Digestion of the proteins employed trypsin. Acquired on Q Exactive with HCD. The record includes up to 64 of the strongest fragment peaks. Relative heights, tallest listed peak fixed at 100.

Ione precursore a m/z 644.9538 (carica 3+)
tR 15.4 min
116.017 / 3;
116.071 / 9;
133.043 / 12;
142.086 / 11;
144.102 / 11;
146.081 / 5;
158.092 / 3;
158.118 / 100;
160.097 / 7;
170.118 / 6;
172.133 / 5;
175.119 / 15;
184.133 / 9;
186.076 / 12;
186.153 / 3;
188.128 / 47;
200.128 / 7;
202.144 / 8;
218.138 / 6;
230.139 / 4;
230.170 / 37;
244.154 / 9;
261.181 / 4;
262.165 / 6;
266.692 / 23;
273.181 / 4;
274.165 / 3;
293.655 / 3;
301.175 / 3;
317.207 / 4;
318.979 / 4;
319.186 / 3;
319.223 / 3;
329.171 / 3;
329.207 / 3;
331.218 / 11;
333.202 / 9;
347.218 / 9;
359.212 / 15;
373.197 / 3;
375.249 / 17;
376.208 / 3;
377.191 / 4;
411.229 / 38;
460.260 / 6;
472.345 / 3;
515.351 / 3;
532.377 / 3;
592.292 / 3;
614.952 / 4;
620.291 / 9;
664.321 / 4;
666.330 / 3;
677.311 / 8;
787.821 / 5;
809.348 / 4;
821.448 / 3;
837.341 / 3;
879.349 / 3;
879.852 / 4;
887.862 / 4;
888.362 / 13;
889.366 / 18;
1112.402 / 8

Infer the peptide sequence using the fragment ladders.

The precursor has m/z 644.9538 and charge 3+, which gives a neutral mass of 1931.840 Da.

y-ion ladder, read starting at the C-terminus, from H2O plus a proton (19.018):
y1 175.119: +156.101 = R
y2 532.377: +357.258 = K(+229.16)
y4 821.448: +289.071 = a gap that may be C(+57.02) + E (this step gives no order)
From the final y ion to the whole peptide (MH+): 1111.40 = unidentified residues

Start at 1.007 (a proton) and follow the b series from the N-terminus:
b1 359.212: +358.205 = E with the terminal +229.16
b2 460.260: +101.048 = T
b3 620.291: +160.031 = C(+57.02)
b4 677.311: +57.020 = G
b5 837.341: +160.030 = C(+57.02)
b7 1112.402: +275.061 = a gap that may be C(+57.02) + D (this step gives no order)

So far the sequence reads [+229.1629]-ETC[+57.0215]GC[+57.0215]<gap 275.061><gap 289.071>K[+229.1629]R, with masses in place of the unread parts.

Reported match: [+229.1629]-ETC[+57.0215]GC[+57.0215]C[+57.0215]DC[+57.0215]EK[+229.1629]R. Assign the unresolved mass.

275.061: C[+57.0215]D, 275.058 by calculation
289.071: C[+57.0215]E, 289.073 by calculation
Total: 1931.836 Da calculated, 1931.840 Da from the precursor.

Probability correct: 99%
Fragment assignments: y1 +R at 175.119, y2 +K[+229.1629] at 532.377, y2²⁺ at 266.692, y4 +C[+57.0215]E at 821.448, y4²⁺ at 411.229, y10²⁺ at 787.821, b1 +[+229.1629]-E at 359.212, b2 +T at 460.260, b3 +C[+57.0215] at 620.291, b4 +G at 677.311, b5 +C[+57.0215] at 837.341, b7 +C[+57.0215]D at 1112.402, y1-NH3 at 158.092, y2-NH3 at 515.351, a3 at 592.292, a5 at 809.348, imm(C(cam)) at 133.043, whole tag at 230.170